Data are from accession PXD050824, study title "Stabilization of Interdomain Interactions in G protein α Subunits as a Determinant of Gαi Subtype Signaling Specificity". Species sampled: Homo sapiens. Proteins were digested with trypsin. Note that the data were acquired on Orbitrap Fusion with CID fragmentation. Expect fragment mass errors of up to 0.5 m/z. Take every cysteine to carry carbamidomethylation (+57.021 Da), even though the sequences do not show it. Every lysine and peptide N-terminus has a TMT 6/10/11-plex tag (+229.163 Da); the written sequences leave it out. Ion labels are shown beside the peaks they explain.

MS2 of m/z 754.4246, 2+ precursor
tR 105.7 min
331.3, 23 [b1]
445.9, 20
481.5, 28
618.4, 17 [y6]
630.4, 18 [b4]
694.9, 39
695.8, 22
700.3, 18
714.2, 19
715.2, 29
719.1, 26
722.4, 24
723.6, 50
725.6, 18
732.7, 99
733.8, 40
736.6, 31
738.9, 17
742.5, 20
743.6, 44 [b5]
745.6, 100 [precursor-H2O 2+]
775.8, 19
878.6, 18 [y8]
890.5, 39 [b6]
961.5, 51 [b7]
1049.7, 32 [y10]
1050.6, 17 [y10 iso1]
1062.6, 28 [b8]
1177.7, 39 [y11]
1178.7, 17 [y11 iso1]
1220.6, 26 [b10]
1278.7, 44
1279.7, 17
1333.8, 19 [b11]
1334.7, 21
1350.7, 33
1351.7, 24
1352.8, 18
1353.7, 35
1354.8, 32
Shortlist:
1. TQGNIFATSALR	very strong, 99%
Elemental formula: C63[13C]4H111N18[15N]O20
Calculated mass: 1506.8357 Da
Intensity explained: 40%
Bonds covered: 9 of 11
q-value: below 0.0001
Measured neutral mass: 1506.835 Da
Residues whose order the peaks leave open: G3-N4, S9-A10